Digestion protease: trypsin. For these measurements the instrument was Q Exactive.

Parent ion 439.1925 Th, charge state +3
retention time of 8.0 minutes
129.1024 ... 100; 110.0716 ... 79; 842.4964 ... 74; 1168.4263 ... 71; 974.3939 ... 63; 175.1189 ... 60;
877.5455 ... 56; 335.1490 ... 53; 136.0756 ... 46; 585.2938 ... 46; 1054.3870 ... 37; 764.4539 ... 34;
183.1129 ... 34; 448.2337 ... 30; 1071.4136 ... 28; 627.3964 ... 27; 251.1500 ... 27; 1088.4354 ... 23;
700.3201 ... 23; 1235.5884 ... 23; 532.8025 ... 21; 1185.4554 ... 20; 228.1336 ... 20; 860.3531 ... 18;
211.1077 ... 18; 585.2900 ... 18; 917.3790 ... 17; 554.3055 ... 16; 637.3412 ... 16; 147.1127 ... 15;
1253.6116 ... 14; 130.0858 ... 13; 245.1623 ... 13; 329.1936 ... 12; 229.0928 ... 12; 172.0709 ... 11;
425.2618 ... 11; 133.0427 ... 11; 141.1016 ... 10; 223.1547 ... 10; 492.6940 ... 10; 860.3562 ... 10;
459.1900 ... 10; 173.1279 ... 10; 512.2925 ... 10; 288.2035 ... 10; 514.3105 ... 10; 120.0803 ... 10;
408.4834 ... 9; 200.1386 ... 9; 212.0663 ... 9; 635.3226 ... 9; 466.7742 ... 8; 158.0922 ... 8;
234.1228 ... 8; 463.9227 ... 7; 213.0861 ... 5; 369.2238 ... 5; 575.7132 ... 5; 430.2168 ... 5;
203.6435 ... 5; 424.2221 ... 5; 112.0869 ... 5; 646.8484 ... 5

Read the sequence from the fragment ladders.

Precursor neutral mass is 1314.556 Da (m/z 439.1925, charge state 3+).

y ladder as read from the C-terminus, with water plus a proton (19.018) as the base:
y1 175.1189: +156.1011 = R
y2 335.1490: +160.0301 = C(+57.02)
y3 448.2337: +113.0847 = L/I
y4 585.2938: +137.0601 = H
y5 700.3201: +115.0263 = D
y6 860.3531: +160.0330 = C(+57.02)
y7 917.3790: +57.0259 = G
y8 974.3939: +57.0149 = G
y9 1088.4354: +114.0415 = N
Gap between the last y ion and the whole peptide (MH+): 227.13 = a gap (could be A + R, or L/I + N, or Q + V, in either order)

What the steps support is [227.13 Da]NGGC[Carbamidomethyl]DHLC[Carbamidomethyl]R; they leave the rest open. Each L may be isoleucine.

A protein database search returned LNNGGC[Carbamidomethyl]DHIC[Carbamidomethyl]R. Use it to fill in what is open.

227.13 Da is LN, whose residues add up to 227.127.
Its calculated mass is 1314.556 Da, and the precursor gives 1314.556.

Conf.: confident
Interpreted peaks: 110.0716 immonium H, 112.0869 immonium R-17, 133.0427 immonium C(cam), 158.0922 y1-17, 175.1189 y1, 200.1386 a2, 211.1077 b2-17, 228.1336 b2, 229.0928 internal NGG, 335.1490 y2, 448.2337 y3, 459.1900 y7^2+, 585.2938 y4, 700.3201 y5, 860.3531 y6, 917.3790 y7, 974.3939 y8, 1071.4136 y9-17, 1088.4354 y9, 1185.4554 y10-17